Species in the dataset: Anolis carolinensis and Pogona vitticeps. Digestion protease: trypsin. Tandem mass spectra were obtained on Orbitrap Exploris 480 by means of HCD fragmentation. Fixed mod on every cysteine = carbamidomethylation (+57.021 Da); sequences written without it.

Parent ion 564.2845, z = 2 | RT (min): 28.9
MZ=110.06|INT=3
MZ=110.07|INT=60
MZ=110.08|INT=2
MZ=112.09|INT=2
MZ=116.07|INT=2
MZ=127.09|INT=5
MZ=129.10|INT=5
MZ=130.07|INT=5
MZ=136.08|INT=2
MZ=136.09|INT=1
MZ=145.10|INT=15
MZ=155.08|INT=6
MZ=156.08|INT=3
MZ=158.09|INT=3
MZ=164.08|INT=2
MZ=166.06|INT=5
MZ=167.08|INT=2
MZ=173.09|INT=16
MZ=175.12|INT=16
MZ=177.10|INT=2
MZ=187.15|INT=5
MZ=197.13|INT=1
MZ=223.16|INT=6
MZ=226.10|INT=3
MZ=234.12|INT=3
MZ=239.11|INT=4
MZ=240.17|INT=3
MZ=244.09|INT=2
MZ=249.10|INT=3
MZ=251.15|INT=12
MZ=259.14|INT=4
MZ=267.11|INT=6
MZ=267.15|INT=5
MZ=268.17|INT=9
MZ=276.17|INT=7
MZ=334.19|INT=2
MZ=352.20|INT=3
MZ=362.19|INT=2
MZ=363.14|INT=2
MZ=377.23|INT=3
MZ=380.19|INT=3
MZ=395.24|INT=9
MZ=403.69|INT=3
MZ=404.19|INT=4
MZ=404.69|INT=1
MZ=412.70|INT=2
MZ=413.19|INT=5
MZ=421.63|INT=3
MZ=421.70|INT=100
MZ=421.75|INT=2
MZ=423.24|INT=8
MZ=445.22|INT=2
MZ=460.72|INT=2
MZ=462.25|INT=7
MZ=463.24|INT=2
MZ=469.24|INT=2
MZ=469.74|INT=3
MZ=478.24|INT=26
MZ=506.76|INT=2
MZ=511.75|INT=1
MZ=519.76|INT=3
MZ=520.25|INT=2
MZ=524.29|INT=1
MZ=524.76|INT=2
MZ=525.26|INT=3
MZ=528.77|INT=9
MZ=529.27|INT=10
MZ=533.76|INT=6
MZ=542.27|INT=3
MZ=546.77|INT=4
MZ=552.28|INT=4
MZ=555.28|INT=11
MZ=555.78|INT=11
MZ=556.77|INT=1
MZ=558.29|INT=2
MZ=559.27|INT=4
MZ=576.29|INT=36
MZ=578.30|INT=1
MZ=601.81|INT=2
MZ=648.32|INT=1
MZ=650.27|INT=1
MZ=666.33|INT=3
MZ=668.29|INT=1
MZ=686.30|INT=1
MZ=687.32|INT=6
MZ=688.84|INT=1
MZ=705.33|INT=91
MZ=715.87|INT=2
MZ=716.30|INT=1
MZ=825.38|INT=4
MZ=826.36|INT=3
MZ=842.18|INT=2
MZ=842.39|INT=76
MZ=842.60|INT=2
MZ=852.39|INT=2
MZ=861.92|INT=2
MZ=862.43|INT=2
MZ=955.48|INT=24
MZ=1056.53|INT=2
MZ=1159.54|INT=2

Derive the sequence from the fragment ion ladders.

Charge 2+ and m/z 564.2845 put the neutral mass of the precursor at 1126.554 Da.

From the C-terminus, the y series, with water plus one proton (19.018) as its origin:
y1 175.12: +156.10 = R
y2 276.17: +101.05 = T
y3 462.25: +186.08 = W
y4 576.29: +114.04 = N
y5 705.33: +129.04 = E
y6 842.39: +137.06 = H
y7 955.48: +113.09 = L/I
y8 1056.53: +101.05 = T
Remainder from the last y ion to MH+: 71.03 = A

From a start of one proton (1.007), the b ions read from the N-terminal end:
b2 173.09: +172.08 = maybe A + T; order not shown
b4 423.24: +250.15 = maybe H + L/I; order not shown
b5 552.28: +129.04 = E
b6 666.33: +114.05 = N
The gap from the last b ion to the whole peptide (MH+, less water) is 443.22, which corresponds to a gap that this step does not resolve

The peptide matched here is ATLHENWTR; its mass is calculated as 1126.552 Da. The masses do not tell L from I, so that choice is not read from the ladders.

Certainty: high, 99%
Marked peaks:
175.12  y1
276.17  y2
462.25  y3
576.29  y4
705.33  y5
842.39  y6
421.70  y6(2+)
955.48  y7
478.24  y7(2+)
1056.53  y8
528.77  y8(2+)
173.09  b2
423.24  b4
552.28  b5
666.33  b6
158.09  y1-NH3
259.14  y2-NH3
445.22  y3-NH3
559.27  y4-NH3
687.32  y5-H2O
412.70  y6-H2O(2+)
413.19  y6-NH3(2+)
469.24  y7-H2O(2+)
519.76  y8-H2O(2+)
520.25  y8-NH3(2+)
155.08  b2-H2O
268.17  b3-H2O
648.32  b6-H2O
145.10  a2
395.24  a4
524.29  a5
555.28  precursor-H2O(2+)
223.16  int(LH-CO)
239.11  int(HE-CO)
244.09  int(EN)
249.10  int(HE-H2O)
251.15  int(LH)
267.11  int(HE)
334.19  int(TLH-H2O)
352.20  int(TLH)
362.19  int(LHE-H2O)
380.19  int(LHE)
110.07  immonium H
112.09  immonium R-NH3
529.27  y8(2+) M+1
555.78  precursor-H2O(2+) M+1